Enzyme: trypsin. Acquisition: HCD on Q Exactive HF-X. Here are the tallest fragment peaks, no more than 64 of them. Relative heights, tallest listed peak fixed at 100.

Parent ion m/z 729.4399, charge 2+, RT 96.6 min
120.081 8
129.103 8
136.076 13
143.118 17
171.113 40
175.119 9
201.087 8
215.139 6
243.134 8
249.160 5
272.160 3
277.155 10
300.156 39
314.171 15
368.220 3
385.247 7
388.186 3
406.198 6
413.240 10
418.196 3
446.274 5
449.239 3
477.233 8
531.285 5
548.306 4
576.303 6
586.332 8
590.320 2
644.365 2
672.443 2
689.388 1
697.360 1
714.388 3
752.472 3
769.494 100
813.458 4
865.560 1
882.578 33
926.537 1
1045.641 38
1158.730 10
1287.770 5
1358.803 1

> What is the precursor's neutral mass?
1456.865 Da, obtained as 2 × (m/z − 1.00728).

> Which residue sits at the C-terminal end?
That is arginine (R).

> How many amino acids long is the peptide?
13 amino acid residues.

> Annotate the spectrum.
[(136.076, "imm. Y"), (143.118, "a2"), (171.113, "b2"), (175.119, "y1"), (201.087, "int(AE)"), (215.139, "int(EL-CO)"), (243.134, "int(EL)"), (249.160, "int(LY-CO)"), (272.160, "a3"), (277.155, "int(LY)"), (300.156, "b3"), (314.171, "int(AEL)"), (385.247, "y7(2+)"), (388.186, "int(ELY-H2O)"), (406.198, "int(ELY)"), (413.240, "b4"), (446.274, "y4"), (477.233, "int(AELY)"), (548.306, "a5"), (576.303, "b5"), (672.443, "y6"), (689.388, "b6"), (752.472, "y7-NH3"), (769.494, "y7"), (882.578, "y8"), (1045.641, "y9"), (1158.730, "y10"), (1287.770, "y11"), (1358.803, "y12")]

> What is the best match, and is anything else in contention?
{"VAELYLPLLSLAR": "high, 99%"}

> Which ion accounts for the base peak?
m/z: 769.494 | Ion: y7 | Description: the last 7 residues (PLLSLAR), charge 1+